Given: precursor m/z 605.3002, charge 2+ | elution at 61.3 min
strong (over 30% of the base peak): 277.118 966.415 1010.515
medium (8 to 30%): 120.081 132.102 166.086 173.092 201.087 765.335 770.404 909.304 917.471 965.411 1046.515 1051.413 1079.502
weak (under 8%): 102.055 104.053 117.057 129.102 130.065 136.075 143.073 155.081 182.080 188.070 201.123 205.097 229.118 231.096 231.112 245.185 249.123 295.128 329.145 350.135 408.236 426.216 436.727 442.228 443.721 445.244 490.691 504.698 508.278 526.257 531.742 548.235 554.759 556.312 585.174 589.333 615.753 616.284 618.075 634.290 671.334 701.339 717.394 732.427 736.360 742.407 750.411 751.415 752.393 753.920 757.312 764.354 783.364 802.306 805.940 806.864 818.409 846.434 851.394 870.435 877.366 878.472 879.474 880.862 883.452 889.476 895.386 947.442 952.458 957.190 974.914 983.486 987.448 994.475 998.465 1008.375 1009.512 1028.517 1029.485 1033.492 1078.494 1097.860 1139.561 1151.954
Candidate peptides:
* AEMQRFSDLL (99%)
Modified residues: none
Calculated monoisotopic mass: 1208.5860 Da
Species: Homo sapiens
Precursor neutral mass: 1208.586 Da
Peak annotations: 102.06 [immonium E], 104.05 [immonium M], 120.08 [immonium F], 132.10 [y1], 173.09 [a2], 201.09 [b2], 245.19 [y2], 616.28 [b5], 750.41 [y6], 878.47 [y7], 965.41 [b8], 1009.51 [y8], 1078.49 [b9]

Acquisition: Sample: Homo sapiens. Cells lysed, HLA-I complexes immunoprecipitated with W6/32, peptides acid-eluted, RP-HPLC fractionated (odd/even pools without beta2-microglobulin), label-free LC-MS/MS on Orbitrap Fusion Lumos with de novo sequencing. No protease was added before measurement. Source instrument: Orbitrap Fusion Lumos.